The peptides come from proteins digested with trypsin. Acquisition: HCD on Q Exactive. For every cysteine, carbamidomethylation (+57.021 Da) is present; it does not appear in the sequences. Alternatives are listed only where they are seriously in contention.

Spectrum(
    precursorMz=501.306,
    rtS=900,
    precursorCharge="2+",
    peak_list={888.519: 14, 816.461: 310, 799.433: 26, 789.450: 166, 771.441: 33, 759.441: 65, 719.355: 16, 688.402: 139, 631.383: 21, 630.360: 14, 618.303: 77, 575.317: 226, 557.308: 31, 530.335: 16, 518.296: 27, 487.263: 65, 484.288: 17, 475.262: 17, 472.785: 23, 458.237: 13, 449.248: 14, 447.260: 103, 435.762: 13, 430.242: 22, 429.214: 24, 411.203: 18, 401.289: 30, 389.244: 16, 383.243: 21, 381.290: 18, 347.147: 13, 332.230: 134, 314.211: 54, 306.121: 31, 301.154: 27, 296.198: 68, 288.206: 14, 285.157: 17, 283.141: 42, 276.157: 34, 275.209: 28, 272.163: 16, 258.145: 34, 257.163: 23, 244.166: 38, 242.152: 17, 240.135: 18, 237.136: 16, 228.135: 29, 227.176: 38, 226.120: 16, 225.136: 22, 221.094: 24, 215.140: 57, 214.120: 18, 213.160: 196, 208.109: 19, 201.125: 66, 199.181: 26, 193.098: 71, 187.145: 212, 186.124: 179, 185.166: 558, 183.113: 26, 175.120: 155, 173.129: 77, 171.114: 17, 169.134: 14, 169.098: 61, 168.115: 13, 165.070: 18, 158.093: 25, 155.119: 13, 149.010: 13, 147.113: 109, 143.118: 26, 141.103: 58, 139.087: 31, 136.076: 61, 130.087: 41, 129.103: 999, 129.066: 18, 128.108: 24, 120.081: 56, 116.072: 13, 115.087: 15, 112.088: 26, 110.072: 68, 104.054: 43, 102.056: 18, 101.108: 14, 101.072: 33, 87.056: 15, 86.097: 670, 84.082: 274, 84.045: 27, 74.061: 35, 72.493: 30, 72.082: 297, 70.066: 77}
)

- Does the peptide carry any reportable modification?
  Yes, it is modified: deamidation on N7.

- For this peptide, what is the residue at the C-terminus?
  K, that is, lysine.

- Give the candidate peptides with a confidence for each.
  LVTIGAN[Deamidated]GKK
Estimated confidence: high
Other candidates: none found

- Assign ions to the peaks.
  147.11 is y1 +K; 275.21 is y2 +K; 332.23 is y3 +G; 447.26 is y4 +N[Deamidated]; 518.30 is y5 +A; 575.32 is y6 +G; 688.40 is y7 +I; 789.45 is y8 +T; 888.52 is y9 +V; 213.16 is b2 +LV; 314.21 is b3 +T; 129.10 is y1-H2O; 130.09 is y1-NH3; 771.44 is y8-H2O; 435.76 is y9-H2O^2; 296.20 is b3-H2O; 185.17 is a2; 242.15 is int. IGA; 272.16 is int. TIG; 301.15 is int. N[Deamidated]GK; 72.08 is immonium V; 74.06 is immonium T; 84.08 is immonium K-NH3; 86.10 is immonium L/I; 101.11 is immonium K

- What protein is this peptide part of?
  Corrinoid/iron-sulfur protein large subunit (acsC_1, A0A2C9CDH8, Kuenenia stuttgartiensis), residues 63 to 72; it is shared, with other genes numbering 1.

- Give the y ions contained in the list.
  y1, y2, y3, y4, y5, y6, y7, y8 and y9.

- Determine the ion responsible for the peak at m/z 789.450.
  m/z 789.450 is assigned as y8, that is, the last 8 residues (TIGANGKK), charge 1+.

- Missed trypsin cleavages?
  Number missed: 1, directly after K9.